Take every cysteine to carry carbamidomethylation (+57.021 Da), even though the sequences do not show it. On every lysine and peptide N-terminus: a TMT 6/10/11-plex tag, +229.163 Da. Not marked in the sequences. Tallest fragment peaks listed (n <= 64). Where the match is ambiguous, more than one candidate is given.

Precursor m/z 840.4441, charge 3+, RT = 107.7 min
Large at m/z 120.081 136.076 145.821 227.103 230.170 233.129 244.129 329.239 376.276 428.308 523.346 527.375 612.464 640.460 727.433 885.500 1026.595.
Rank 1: VVVLPECFNSPYGTGFFK
Probability: 99%
Also possible: n/a
Modified residues: only the fixed ones; Elemental formula: C114[13C]8H181N23[15N]2O30S; Calculated mass: 2518.3336 Da; Precursor mass error: -9.2 ppm; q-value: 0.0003; Source protein: Omega-amidase NIT2 (nit2, Q4VBV9); Protein positions: 38-55; Organism: Danio rerio; Residues whose order the peaks leave open: P5-C7, F8-Y12, G13-T14, G15-F16
Marked peaks: immonium F at 120.081, immonium Y at 136.076, internal PE at 227.103, cleaved tag at 230.170, b1 at 329.239, y1 at 376.276, b2 at 428.308, y2 at 523.346, b3 at 527.375, a4 at 612.464, b4 at 640.460, y4 at 727.433, y6 at 885.500, b7 at 1026.595

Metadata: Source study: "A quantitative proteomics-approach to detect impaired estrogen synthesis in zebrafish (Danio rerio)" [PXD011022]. Taxonomy: Danio rerio. Sample conditions: material: liver; time: 21 days exposure. For digestion, trypsin was used. Instrument = Q Exactive.